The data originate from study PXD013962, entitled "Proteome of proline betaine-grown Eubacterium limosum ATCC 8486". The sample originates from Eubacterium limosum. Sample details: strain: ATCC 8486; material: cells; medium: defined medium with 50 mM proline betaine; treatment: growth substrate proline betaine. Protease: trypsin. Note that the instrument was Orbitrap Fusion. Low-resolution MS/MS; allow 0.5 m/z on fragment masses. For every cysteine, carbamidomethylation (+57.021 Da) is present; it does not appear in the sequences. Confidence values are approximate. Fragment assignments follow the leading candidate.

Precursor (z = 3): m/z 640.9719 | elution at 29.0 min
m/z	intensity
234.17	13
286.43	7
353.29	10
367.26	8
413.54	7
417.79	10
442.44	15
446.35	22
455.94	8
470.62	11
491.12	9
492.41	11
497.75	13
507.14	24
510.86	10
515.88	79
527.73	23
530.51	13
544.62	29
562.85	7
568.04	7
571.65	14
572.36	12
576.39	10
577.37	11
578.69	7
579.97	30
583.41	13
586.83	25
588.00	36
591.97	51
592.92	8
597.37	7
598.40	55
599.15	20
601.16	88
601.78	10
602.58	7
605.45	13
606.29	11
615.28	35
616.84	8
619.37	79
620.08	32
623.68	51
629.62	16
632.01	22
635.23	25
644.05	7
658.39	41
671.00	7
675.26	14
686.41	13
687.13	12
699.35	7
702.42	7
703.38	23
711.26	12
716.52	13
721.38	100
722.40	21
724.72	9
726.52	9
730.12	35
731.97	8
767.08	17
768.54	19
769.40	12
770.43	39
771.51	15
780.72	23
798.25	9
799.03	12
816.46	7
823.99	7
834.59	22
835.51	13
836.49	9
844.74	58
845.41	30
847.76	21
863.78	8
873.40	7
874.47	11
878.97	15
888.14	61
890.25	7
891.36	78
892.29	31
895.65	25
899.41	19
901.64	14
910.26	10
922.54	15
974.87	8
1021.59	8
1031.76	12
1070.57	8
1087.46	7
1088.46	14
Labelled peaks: y2 at 234.17 | y4 at 491.12 | y6 at 721.38 | y7 at 834.59 | y8 at 891.36 | y8^2 at 446.35 | y9^2 at 510.86 | y10^2 at 576.39 | b5 at 598.40 | b6 at 699.35 | b7 at 770.43 | b8 at 901.64 | b9^2 at 515.88 | b10 at 1087.46 | b10^2 at 544.62 | b11^2 at 601.16 | b12^2 at 658.39 | b14^2 at 780.72 | b15^2 at 844.74 | b16^2 at 888.14 | y7-18 at 816.46 | b8-18^2 at 442.44 | b11-18^2 at 591.97 | precursor-18^3 at 635.23 | y6 isotope at 722.40 | b7 isotope at 771.51 | y7 isotope at 835.51 | y8 isotope at 892.29
Shortlist:
1. IHFLSTAMEGLDDEQSK (0.99)
Mods: none
Chemical formula: C82H129N21O30S
Calculated monoisotopic mass: 1919.8935 Da
Precursor error: +0.2 ppm
Share of listed intensity explained: 46%
From protein: Transcriptional regulator (B2M23_03025, A0AAC9QRW5)
Measured neutral mass: 1919.894 Da
Stretches of unproven order: I1-S5